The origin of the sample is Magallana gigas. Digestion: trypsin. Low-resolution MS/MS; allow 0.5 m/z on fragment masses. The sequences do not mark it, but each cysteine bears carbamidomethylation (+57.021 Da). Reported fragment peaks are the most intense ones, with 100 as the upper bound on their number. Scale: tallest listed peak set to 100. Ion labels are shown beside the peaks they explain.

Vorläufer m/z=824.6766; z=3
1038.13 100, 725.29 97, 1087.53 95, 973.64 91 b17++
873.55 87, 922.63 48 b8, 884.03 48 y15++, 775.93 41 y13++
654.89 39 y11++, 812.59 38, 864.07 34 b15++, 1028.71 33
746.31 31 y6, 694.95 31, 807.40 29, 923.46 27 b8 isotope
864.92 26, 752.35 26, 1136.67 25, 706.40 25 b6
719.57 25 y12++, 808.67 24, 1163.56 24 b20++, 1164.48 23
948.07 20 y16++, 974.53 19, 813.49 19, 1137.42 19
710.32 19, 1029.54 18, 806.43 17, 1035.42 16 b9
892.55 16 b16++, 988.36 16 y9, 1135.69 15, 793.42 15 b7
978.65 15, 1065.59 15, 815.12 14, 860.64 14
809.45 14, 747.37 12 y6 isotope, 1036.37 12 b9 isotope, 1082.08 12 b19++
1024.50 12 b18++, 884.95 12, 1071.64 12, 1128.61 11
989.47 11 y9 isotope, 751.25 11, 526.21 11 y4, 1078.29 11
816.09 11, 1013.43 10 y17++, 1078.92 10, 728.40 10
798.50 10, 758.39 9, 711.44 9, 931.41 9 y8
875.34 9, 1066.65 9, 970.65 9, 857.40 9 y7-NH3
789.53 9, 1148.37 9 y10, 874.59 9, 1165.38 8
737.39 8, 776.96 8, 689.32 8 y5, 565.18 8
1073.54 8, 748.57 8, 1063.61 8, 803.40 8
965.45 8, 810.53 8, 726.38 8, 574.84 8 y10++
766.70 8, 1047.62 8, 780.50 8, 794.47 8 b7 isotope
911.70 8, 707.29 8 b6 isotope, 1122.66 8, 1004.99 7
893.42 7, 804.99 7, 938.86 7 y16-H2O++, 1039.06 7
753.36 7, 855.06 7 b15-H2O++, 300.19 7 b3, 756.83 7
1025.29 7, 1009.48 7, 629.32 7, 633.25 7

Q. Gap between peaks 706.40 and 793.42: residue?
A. Gap 87.02: serine (S), residue mass 87.03.

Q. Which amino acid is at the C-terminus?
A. Lysine, K.

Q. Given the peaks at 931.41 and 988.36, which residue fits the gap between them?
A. Measured gap 56.95 versus residue mass 57.02: a match to glycine (G).

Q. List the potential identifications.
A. ALDFMQSELECCGGQGYTDYK (99%)